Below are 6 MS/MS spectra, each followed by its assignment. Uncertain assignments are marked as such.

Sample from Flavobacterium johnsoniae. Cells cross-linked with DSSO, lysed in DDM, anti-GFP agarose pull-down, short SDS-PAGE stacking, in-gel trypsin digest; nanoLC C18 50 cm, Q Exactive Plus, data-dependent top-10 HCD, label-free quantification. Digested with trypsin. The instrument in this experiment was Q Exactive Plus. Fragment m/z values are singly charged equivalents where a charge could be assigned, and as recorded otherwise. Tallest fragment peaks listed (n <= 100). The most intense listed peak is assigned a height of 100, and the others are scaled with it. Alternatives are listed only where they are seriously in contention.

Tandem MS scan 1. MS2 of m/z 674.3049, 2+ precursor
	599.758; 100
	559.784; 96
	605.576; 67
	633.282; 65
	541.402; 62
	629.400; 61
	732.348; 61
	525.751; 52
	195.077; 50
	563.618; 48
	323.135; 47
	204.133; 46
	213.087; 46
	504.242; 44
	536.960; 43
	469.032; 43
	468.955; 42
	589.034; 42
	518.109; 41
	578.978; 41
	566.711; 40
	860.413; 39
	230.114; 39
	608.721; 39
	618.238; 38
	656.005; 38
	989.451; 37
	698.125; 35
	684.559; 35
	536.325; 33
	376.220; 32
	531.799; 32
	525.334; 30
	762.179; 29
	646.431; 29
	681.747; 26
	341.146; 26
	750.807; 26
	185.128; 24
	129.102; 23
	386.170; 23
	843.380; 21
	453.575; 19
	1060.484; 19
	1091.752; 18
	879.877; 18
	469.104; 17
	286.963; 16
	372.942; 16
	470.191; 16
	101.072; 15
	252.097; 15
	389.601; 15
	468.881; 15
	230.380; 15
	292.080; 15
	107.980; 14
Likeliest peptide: ETQEQVENE[Carbamidomethyl]GK - 70%
Peaks accounted for:
mz,ion
633.282,y5
732.348,y6
204.133,y2
213.087,b2-H2O
504.242,y4
860.413,y7
989.451,y8
341.146,b3-H2O
129.102,y1-H2O
843.380,y7-NH3
470.191,b4-H2O
101.072,imm(Q)

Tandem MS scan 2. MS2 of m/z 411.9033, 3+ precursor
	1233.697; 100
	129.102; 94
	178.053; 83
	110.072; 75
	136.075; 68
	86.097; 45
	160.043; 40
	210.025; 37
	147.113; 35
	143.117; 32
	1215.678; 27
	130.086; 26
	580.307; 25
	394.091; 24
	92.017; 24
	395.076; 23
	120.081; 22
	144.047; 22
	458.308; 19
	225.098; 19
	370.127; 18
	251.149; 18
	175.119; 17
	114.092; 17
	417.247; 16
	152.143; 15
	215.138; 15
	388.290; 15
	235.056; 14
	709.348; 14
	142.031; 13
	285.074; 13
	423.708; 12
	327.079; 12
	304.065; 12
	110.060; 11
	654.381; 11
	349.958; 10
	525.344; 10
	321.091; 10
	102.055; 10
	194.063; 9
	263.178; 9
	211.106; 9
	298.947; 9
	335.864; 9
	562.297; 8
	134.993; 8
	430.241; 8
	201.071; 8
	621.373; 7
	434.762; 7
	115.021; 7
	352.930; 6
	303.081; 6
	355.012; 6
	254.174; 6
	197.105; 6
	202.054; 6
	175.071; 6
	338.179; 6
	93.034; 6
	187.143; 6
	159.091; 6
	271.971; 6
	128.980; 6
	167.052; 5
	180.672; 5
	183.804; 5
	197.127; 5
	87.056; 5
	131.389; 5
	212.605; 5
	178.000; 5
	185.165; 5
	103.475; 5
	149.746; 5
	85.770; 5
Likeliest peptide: [Formyl]-ISHLTEHLKK - 55% or IS[Formyl]HLTEHLKK - 30% or ISHLT[Formyl]EHLKK - 5%
Peaks accounted for (first sequence):
mz,ion
1233.697,parent
129.102,y1-H2O
110.072,imm(H)
86.097,imm(L/I)
147.113,y1
130.086,y1-NH3
580.307,b5
114.092,a1
388.290,y3
709.348,b6
423.708,b7(2+)
525.344,y4
102.055,imm(E)
263.178,y4(2+)
211.106,b2-H2O
335.864,y8(3+)
562.297,b5-H2O
434.762,y7(2+)
338.179,a3

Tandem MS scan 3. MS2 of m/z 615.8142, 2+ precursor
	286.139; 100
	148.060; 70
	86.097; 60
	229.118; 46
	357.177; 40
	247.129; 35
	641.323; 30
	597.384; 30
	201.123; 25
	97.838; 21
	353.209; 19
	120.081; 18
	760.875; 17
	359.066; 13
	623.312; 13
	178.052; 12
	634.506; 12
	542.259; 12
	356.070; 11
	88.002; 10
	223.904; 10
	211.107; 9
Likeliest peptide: [Formyl]-TVGAGQVTEIVE - 90%
Peaks accounted for:
mz,ion
286.139,b3
148.060,y1
86.097,imm(L/I)
229.118,b2
357.177,b4
247.129,y2
641.323,b7
201.123,a2
623.312,b7-H2O
542.259,b6
211.107,b2-H2O

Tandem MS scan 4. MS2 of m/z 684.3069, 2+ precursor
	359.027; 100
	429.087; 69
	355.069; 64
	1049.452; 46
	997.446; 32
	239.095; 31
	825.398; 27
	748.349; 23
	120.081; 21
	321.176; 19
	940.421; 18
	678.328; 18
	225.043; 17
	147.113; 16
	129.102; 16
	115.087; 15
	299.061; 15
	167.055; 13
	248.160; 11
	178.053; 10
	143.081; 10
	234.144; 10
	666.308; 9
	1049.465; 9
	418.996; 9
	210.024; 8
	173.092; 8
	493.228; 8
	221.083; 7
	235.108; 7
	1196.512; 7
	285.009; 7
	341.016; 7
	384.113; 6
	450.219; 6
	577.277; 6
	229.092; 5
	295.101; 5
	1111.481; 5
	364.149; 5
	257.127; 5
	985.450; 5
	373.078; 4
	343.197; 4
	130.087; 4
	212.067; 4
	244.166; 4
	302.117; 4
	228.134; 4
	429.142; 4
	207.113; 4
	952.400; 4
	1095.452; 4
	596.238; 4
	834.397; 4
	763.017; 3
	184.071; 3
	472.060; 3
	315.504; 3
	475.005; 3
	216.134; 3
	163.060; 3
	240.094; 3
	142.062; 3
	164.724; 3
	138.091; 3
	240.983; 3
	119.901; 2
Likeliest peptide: AANNGDFTS[Formyl]DVTK - 85%
Peaks accounted for:
mz,ion
997.446,y9
825.398,y7
120.081,imm(F)
940.421,y8
678.328,y6
147.113,y1
129.102,y1-H2O
115.087,a2
248.160,y2
143.081,b2
577.277,y5
1111.481,y10
364.149,internal DFT
257.127,b3
130.087,y1-NH3

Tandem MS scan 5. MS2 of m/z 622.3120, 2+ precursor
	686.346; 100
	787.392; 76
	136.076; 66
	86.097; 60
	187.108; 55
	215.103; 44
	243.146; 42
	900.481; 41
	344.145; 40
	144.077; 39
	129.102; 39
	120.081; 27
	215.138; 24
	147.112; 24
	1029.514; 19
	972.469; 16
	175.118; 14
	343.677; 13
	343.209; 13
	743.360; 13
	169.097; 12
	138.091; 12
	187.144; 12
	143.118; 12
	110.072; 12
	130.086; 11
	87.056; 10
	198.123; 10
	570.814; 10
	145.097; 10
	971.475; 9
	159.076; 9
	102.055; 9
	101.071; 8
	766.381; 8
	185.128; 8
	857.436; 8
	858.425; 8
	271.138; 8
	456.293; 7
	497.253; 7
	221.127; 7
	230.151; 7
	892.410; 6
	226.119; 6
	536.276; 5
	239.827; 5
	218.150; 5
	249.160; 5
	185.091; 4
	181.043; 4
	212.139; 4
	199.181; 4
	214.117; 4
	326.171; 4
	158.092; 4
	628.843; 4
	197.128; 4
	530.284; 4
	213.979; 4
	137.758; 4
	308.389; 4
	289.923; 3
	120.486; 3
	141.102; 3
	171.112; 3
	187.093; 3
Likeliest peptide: DVEITPE[Carbamidomethyl]EVR - 35% or DVEITPEE[Carbamidomethyl]VR - 35%
Peaks accounted for (first sequence):
mz,ion
686.346,y5
787.392,y6
86.097,imm(L/I)
187.108,a2
215.103,b2
900.481,y7
344.145,b3
215.138,internal IT
1029.514,y8
175.118,y1
343.677,y5(2+)
187.144,internal IT-CO
102.055,imm(E)
158.092,y1-NH3
197.128,internal IT-H2O

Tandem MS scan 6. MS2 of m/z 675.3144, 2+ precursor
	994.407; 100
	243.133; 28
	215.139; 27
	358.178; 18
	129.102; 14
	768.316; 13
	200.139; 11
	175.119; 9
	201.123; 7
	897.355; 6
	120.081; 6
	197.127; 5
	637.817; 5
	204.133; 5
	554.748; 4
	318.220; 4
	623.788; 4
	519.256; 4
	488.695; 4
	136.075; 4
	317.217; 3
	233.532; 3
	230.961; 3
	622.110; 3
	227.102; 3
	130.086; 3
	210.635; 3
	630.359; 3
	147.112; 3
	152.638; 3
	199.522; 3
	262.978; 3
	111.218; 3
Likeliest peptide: EILPEYD[Carbamidomethyl]EER - 25% or EILPEYDEE[Carbamidomethyl]R - 25% or EILPEYDE[Carbamidomethyl]ER - 25%
Peaks accounted for (first sequence):
mz,ion
994.407,y7
243.133,b2
215.139,a2
768.316,y5
175.119,y1
897.355,y6
136.075,imm(Y)
227.102,internal PE